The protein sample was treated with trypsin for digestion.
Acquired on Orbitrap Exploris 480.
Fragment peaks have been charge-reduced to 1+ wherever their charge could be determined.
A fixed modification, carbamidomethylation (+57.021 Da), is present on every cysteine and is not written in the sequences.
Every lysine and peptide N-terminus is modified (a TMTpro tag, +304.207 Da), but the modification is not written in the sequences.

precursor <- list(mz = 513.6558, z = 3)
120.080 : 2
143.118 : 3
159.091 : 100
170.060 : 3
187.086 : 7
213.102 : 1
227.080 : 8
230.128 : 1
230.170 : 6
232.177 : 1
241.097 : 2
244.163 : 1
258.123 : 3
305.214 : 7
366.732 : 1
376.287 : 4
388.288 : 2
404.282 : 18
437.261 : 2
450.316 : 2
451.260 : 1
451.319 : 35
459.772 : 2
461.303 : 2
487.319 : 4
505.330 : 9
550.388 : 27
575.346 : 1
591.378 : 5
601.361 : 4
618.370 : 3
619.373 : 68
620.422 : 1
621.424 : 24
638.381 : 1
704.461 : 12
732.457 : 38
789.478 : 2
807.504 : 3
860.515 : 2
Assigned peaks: {"451.319": "y1 +K", "550.388": "y2 +V", "621.424": "y3 +A", "807.504": "y4 +W", "404.282": "b1 +V", "505.330": "b2 +T", "619.373": "b3 +N", "732.457": "b4 +L", "487.319": "b2-18", "601.361": "b3-18", "376.287": "a1", "591.378": "a3", "704.461": "a4", "230.128": "WA-28 internal", "258.123": "WA internal", "159.091": "Imm-W", "305.214": "intact tag"}
Interpretation: VTNLWAVK
Posterior probability: 0.99
Alternative assignments: -
Modified residues: only the fixed ones | Molecular formula: C60[13C]14H121N13[15N]4O17 | Error: -1.4 ppm | Order taken from the database: none